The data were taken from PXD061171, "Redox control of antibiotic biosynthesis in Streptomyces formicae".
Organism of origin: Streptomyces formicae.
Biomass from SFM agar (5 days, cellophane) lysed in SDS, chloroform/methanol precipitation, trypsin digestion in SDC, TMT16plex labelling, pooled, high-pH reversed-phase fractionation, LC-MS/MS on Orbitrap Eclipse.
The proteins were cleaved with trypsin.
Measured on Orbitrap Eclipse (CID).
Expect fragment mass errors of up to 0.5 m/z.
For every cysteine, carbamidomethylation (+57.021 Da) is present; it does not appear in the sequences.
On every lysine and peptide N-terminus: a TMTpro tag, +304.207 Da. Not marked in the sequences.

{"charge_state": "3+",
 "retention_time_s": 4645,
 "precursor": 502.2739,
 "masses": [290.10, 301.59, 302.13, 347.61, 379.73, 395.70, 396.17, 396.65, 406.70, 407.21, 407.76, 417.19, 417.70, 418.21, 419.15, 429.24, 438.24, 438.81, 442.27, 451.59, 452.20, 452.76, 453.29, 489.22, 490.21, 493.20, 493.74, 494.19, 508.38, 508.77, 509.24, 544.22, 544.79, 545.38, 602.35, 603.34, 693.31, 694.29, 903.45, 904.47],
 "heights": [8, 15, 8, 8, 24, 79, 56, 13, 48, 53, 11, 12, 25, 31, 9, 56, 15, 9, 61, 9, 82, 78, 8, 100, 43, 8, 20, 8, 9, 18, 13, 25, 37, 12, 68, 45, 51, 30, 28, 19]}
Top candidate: SWDPLLAQDR
Confidence: 99%
Modifications: only the fixed ones | Backbone bonds with an ion: 5 of 9 | Observed mass: 1503.800 Da | Residues whose order the peaks leave open: S1-D3, P4-L5, D9-R10
Peak annotations: 290.10 y2, 418.21 y3, 489.22 y4, 602.35 y5, 301.59 y5^2, 407.21 y7^2, 693.31 b3, 903.45 b5, 452.20 b5^2, 508.77 b6^2, 544.79 b7^2, 419.15 y3 isotope, 490.21 y4 isotope, 694.29 b3 isotope, 904.47 b5 isotope